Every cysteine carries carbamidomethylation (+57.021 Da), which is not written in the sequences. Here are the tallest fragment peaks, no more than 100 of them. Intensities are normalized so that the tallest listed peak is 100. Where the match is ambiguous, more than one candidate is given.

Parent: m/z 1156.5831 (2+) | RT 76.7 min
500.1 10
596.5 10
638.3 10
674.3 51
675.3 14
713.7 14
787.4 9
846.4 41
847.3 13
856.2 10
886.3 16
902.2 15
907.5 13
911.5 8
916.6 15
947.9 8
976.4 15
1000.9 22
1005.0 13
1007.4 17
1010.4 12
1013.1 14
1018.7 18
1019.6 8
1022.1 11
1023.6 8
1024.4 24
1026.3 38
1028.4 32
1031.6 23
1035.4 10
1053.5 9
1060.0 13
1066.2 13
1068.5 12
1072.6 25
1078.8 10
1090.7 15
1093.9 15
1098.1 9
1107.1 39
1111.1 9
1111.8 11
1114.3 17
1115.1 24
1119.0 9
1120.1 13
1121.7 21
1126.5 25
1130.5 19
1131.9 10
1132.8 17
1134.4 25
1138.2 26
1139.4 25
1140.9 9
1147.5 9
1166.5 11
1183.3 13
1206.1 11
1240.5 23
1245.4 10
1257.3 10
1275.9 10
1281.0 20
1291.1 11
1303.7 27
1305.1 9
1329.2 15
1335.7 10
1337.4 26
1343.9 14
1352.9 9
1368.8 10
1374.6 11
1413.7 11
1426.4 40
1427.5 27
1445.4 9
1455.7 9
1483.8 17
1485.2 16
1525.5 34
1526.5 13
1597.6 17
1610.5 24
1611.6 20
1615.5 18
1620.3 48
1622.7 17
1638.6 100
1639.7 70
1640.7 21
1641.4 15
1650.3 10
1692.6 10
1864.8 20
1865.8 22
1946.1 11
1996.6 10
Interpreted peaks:
674.3 y6+
787.4 y7+
886.3 y8+
1130.5 y10+
846.4 y14++
1053.5 b9+
1426.4 b12+
1525.5 b13+
1638.6 b14+
1864.8 b16+
1035.4 b9-H2O+
1147.5 precursor-H2O++
675.3 y6+ 13C
1427.5 b12+ 13C
1526.5 b13+ 13C
1639.7 b14+ 13C
1865.8 b16+ 13C
Suggested sequence: FSIASDYRLEEDVLPEMGIK
ID confidence: low

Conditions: Protease used: trypsin. Fragmentation was carried out by CID. Expect fragment mass errors of up to 0.5 m/z.